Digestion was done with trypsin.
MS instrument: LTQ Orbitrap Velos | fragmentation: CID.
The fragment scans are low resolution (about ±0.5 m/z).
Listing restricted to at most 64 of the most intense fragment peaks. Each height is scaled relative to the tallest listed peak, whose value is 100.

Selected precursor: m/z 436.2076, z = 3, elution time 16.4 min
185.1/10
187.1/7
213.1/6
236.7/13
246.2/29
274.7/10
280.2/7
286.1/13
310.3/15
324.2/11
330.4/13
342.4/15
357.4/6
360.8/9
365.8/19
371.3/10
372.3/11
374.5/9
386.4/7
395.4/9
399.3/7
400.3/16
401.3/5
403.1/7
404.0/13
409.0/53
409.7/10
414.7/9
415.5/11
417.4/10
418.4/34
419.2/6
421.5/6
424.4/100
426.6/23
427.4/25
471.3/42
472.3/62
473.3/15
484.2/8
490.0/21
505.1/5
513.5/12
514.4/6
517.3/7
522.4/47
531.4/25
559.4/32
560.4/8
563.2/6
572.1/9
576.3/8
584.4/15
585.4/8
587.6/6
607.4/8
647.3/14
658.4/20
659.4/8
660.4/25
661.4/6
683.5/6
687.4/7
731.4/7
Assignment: YM(ox)HGAATSPEVK - 0.98
Modifications: oxidation on M2
Calculated mass: 1305.6023 Da
Precursor mass error: -1.0 ppm
Bond coverage: 6 of 11
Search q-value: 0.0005
Fragment assignments:
185.1/10 <unknown>
187.1/7 <unknown>
213.1/6 <unknown>
236.7/13 <y4 2+>
246.2/29 <y2>
274.7/10 <unknown>
280.2/7 <y5 2+>
286.1/13 <unknown>
310.3/15 <unknown>
324.2/11 <b6 2+>
330.4/13 <unknown>
342.4/15 <unknown>
357.4/6 <unknown>
360.8/9 <unknown>
365.8/19 <unknown>
371.3/10 <unknown>
372.3/11 <unknown>
374.5/9 <unknown>
386.4/7 <unknown>
395.4/9 <unknown>
399.3/7 <unknown>
400.3/16 <unknown>
401.3/5 <unknown>
403.1/7 <unknown>
404.0/13 <unknown>
409.0/53 <unknown>
409.7/10 <unknown>
414.7/9 <unknown>
415.5/11 <unknown>
417.4/10 <unknown>
418.4/34 <b8 2+>
419.2/6 <unknown>
421.5/6 <unknown>
424.4/100 <unknown>
426.6/23 <unknown>
427.4/25 <unknown>
471.3/42 <unknown>
472.3/62 <y4>
473.3/15 <y4 13C>
484.2/8 <unknown>
490.0/21 <unknown>
505.1/5 <b4>
513.5/12 <unknown>
514.4/6 <unknown>
517.3/7 <unknown>
522.4/47 <b10-H2O 2+>
531.4/25 <b10 2+>
559.4/32 <y5>
560.4/8 <y5 13C>
563.2/6 <unknown>
572.1/9 <unknown>
576.3/8 <b5>
584.4/15 <unknown>
585.4/8 <unknown>
587.6/6 <unknown>
607.4/8 <unknown>
647.3/14 <b6>
658.4/20 <unknown>
659.4/8 <unknown>
660.4/25 <y6>
661.4/6 <y6 13C>
683.5/6 <unknown>
687.4/7 <unknown>
731.4/7 <y7>